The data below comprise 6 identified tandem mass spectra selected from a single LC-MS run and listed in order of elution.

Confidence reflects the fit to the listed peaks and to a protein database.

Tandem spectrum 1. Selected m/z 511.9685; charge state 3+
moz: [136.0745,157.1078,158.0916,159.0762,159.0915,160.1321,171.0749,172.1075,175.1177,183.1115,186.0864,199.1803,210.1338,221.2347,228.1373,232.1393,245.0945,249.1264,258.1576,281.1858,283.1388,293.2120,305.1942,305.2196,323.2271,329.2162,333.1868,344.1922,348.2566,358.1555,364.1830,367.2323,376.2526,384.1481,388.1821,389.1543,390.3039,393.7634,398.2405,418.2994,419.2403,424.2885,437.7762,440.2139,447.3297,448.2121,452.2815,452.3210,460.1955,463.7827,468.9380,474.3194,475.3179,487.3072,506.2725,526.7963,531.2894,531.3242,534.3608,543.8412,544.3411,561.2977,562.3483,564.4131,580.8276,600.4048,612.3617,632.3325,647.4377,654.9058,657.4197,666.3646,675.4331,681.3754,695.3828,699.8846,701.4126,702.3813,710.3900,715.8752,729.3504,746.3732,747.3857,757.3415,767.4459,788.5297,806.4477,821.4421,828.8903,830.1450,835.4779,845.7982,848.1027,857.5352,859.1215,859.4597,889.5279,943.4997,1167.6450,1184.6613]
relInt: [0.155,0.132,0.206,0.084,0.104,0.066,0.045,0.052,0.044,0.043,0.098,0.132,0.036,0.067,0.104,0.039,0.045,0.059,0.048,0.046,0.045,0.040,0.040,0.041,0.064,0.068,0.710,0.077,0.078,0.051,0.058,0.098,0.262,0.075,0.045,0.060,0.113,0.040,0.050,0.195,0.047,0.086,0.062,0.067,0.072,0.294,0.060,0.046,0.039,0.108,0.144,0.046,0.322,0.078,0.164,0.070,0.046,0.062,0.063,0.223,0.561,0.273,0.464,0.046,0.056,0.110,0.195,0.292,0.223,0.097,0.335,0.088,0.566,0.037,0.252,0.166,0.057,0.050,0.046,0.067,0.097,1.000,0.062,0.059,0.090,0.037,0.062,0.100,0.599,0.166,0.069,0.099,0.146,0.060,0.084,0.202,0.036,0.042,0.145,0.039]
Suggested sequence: [TMTpro]-AVSLINAIDTGR, 99%
Chemical formula: C60[13C]7H117N17[15N]2O21
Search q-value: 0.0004
Taxon: Homo sapiens
Ions assigned: 746.3732 [y(7)], 333.1868 [y(3)], 675.4331 [b(4)], 544.3411 [b(3)-H2O], 562.3483 [b(3)], 657.4197 [b(4)-H2O], 475.3179 [b(2)], 448.2121 [y(4)], 632.3325 [y(6)], 561.2977 [y(5)], 376.2526 [b(1)], 647.4377 [a(4)], 158.0916 [y(1)-NH3], 859.4597 [y(8)], 157.1078 [y(1)-H2O], 186.0864 [int(NA)], 729.3504 [y(7)-NH3], 767.4459 [precursor++], 159.0762 [int(TG)], 348.2566 [a(1)], 534.3608 [a(3)], 175.1177 [y(1)], 232.1393 [y(2)]

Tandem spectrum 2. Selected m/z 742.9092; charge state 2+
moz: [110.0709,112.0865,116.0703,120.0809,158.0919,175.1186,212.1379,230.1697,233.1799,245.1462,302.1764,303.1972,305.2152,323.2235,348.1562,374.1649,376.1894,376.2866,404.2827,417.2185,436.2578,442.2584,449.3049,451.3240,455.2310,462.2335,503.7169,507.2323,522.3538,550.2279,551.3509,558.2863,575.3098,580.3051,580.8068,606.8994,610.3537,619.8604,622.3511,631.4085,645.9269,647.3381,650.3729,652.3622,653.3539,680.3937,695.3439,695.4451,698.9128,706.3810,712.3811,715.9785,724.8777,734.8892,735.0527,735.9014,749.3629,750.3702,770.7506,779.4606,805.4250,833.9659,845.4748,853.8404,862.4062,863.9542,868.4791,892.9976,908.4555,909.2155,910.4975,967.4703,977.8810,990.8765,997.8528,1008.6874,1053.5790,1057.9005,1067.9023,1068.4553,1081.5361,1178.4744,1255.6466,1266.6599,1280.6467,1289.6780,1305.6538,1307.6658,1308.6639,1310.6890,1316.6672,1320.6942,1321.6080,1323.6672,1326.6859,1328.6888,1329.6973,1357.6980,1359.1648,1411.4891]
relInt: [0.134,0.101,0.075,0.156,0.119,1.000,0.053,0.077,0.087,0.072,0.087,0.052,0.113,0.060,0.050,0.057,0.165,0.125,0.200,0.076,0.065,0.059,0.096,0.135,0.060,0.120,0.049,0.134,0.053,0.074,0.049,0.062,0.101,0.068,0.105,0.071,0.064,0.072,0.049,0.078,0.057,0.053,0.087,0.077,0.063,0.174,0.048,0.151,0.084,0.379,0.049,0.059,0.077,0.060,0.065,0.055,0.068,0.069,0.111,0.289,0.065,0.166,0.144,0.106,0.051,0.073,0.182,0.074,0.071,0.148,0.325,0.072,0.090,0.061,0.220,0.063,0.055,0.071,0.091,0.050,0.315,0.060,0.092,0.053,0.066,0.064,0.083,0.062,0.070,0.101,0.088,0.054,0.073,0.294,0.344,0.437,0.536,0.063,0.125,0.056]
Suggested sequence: [TMTpro]-VFEVMLATDR, 99%
Chemical formula: C60[13C]7H110N14[15N]2O19S
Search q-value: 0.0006
Taxon: Homo sapiens
Ions assigned: 175.1186 [y(1)], 910.4975 [b(5)], 1081.5361 [y(9)], 779.4606 [b(4)], 404.2827 [b(1)], 680.3937 [b(3)], 376.1894 [int(FEV)], 120.0809 [F immonium], 376.2866 [a(1)], 462.2335 [y(4)], 158.0919 [y(1)-NH3], 305.2152 [intact tag], 112.0865 [R-NH3 immonium], 1310.6890 [b(9)], 575.3098 [y(5)], 417.2185 [int(MLAT)], 805.4250 [y(7)], 558.2863 [y(5)-NH3], 374.1649 [y(3)-NH3], 551.3509 [b(2)]

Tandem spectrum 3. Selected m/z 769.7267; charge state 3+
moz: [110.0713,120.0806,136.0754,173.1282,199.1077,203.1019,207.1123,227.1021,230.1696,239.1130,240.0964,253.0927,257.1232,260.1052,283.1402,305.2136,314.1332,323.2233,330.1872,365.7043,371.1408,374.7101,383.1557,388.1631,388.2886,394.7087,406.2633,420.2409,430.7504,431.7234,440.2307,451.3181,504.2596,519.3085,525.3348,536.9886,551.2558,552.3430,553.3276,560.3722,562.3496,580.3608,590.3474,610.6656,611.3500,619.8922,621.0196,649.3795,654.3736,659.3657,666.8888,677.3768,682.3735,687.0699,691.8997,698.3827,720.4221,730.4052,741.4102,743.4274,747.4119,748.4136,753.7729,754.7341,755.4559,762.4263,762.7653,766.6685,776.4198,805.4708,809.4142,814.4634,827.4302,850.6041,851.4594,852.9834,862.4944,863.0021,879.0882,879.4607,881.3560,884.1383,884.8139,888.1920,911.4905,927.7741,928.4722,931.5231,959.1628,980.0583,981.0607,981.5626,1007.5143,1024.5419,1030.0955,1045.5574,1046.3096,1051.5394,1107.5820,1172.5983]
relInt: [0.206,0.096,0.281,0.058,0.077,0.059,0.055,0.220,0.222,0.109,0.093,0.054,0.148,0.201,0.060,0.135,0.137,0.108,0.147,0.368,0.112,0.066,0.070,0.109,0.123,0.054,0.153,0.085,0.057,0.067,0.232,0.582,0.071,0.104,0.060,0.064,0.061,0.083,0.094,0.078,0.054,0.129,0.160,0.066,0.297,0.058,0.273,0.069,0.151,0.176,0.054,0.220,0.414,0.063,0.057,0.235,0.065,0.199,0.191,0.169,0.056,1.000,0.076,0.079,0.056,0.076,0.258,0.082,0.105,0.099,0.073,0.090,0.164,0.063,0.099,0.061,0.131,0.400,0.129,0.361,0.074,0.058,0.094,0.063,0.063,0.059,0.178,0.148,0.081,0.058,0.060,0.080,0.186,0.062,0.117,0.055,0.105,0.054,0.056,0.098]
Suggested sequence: [TMTpro]-DVASAMQQMLTESC[Carbamidomethyl]K[TMTpro], 99%
Chemical formula: C83[13C]14H165N21[15N]4O32S3
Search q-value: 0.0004
Taxon: Homo sapiens
Ions assigned: 748.4136 [b(5)], 451.3181 [y(1)], 879.4607 [b(6)], 611.3500 [y(2)], 698.3827 [y(3)], 677.3768 [b(4)], 730.4052 [b(5)-H2O], 1007.5143 [b(7)], 928.4722 [y(5)], 659.3657 [b(4)-H2O], 827.4302 [y(4)], 590.3474 [b(3)], 305.2136 [intact tag], 388.1631 [int(MQQ)], 519.3085 [b(2)], 851.4594 [a(6)], 1172.5983 [y(7)], 420.2409 [b(1)], 809.4142 [y(4)-H2O], 649.3795 [a(4)], 720.4221 [a(5)], 562.3496 [a(3)]

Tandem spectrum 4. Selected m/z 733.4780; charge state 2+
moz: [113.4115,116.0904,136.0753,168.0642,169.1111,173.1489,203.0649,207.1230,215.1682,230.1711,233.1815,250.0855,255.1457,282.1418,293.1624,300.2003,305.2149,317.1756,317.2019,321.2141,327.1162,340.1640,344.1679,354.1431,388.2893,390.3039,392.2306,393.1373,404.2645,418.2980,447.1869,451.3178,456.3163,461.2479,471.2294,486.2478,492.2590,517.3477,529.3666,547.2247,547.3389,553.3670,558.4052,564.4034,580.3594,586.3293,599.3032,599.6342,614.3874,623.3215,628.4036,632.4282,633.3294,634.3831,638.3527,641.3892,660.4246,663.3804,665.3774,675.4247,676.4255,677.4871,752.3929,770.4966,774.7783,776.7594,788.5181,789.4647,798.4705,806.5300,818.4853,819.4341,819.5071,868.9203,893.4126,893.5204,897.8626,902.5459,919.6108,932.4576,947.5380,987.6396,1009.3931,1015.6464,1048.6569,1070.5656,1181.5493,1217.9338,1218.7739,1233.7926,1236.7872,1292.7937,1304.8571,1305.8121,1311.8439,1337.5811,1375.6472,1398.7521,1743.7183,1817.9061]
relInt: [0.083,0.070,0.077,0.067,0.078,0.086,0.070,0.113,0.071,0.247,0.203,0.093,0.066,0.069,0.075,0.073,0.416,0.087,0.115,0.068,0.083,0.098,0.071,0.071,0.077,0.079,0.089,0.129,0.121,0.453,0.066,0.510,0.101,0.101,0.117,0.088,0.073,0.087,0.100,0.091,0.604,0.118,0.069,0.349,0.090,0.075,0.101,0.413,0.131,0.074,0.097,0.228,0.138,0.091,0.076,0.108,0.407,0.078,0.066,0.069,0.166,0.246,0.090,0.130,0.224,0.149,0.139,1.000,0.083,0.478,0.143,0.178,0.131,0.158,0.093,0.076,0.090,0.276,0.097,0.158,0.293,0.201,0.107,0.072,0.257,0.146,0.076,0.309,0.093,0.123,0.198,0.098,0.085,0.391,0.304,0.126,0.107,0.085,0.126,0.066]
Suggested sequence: [TMTpro]-LEIELLK[TMTpro], 99%
Chemical formula: C56[13C]14H122N10[15N]4O18
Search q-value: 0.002
Ions assigned: 789.4647 [b(4)], 547.3389 [b(2)], 451.3178 [y(1)], 806.5300 [y(4)], 418.2980 [b(1)], 305.2149 [intact tag], 660.4246 [b(3)], 564.4034 [y(2)], 902.5459 [b(5)], 1048.6569 [y(6)], 677.4871 [y(3)], 632.4282 [a(3)], 987.6396 [a(6)], 788.5181 [y(4)-H2O], 919.6108 [y(5)], 390.3039 [a(1)], 1015.6464 [b(6)]

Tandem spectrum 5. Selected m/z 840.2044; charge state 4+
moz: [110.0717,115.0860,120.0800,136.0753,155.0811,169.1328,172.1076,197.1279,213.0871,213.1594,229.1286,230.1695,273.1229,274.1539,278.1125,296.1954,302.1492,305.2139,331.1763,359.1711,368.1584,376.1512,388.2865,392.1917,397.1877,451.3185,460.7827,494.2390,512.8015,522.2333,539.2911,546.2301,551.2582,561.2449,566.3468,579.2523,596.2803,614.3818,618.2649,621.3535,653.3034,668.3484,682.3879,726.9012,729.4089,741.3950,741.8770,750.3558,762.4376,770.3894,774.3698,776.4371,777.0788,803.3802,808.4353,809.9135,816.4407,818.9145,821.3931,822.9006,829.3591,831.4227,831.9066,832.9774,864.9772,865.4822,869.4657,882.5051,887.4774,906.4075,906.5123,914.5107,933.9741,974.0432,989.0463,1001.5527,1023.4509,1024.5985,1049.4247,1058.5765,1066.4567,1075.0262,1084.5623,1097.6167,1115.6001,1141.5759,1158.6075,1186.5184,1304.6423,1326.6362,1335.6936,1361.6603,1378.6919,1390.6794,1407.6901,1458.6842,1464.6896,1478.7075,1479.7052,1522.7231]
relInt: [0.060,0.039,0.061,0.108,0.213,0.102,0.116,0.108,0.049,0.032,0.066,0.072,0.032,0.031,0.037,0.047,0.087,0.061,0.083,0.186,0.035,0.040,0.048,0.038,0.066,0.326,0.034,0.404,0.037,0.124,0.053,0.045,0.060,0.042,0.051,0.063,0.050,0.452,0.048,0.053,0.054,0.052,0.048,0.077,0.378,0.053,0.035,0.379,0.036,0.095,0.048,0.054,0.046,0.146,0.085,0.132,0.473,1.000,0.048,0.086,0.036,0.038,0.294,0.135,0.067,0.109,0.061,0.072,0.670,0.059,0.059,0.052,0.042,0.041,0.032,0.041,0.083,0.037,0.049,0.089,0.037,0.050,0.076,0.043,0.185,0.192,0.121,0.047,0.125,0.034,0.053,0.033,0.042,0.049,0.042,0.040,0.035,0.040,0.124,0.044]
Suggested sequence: [TMTpro]-M[Oxidation]DLEK[TMTpro]PNYIVPDYMPVVYDK[TMTpro], 90%
Chemical formula: C136[13C]21H244N26[15N]6O43S2
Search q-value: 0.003
Taxon: Homo sapiens
Ions assigned: 729.4089 [y(3)], 451.3185 [y(1)], 865.4822 [b(9)++ isotope], 136.0753 [Y immonium], 808.4353 [b(8)++], 726.9012 [b(7)++], 864.9772 [b(9)++], 305.2139 [intact tag], 621.3535 [b(5)++], 914.5107 [b(10)++], 566.3468 [y(2)], 512.8015 [y(6)++], 1024.5985 [y(6)]

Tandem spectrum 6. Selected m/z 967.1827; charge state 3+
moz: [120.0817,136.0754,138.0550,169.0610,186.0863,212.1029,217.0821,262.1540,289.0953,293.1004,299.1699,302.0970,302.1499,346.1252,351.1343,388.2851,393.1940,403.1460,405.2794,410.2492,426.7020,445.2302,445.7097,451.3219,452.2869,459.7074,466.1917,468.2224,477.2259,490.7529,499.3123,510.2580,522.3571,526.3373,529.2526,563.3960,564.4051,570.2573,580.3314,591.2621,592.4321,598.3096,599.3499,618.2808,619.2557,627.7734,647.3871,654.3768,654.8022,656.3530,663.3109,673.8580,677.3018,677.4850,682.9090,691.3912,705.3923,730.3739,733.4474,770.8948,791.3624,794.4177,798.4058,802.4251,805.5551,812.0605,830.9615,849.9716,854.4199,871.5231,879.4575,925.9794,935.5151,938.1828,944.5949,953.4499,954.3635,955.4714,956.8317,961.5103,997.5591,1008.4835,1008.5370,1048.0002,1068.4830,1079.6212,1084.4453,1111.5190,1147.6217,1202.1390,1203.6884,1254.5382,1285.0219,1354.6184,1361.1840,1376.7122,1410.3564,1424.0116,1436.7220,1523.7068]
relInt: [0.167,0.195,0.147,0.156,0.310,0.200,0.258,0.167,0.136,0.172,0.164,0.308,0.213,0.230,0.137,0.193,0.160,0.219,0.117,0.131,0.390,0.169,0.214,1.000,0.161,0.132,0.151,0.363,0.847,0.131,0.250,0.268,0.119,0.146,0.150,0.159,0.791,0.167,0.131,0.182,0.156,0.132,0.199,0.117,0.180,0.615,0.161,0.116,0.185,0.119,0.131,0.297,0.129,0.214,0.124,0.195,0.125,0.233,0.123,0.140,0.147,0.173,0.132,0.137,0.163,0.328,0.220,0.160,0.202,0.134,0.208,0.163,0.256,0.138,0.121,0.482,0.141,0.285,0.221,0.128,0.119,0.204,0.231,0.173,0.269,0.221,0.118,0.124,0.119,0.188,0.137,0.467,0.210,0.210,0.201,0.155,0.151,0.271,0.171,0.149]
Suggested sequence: [TMTpro]-C[Carbamidomethyl]C[Carbamidomethyl]NLTDEGVVALALNC[Carbamidomethyl]QLLK[TMTpro], 90%
Chemical formula: C111[13C]14H213N29[15N]4O38S3
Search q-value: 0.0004
Taxon: Homo sapiens
Ions assigned: 451.3219 [y(1)], 564.4051 [y(2)], 953.4499 [b(5)], 1254.5382 [b(8)], 1068.4830 [b(6)], 1079.6212 [y(6)], 677.4850 [y(3)], 805.5551 [y(4)], 1523.7068 [b(11)], 961.5103 [precursor-NH3+++]

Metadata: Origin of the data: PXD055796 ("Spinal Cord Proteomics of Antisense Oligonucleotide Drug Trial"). Sampled organism(s): Homo sapiens. Sample conditions: run type: fraction series; material: spinal cord tissue; extract: high-pH reversed-phase peptide fraction; fraction: 05. Protein cleavage by trypsin. Fragmentation was carried out by HCD, with Orbitrap Astral as the instrument.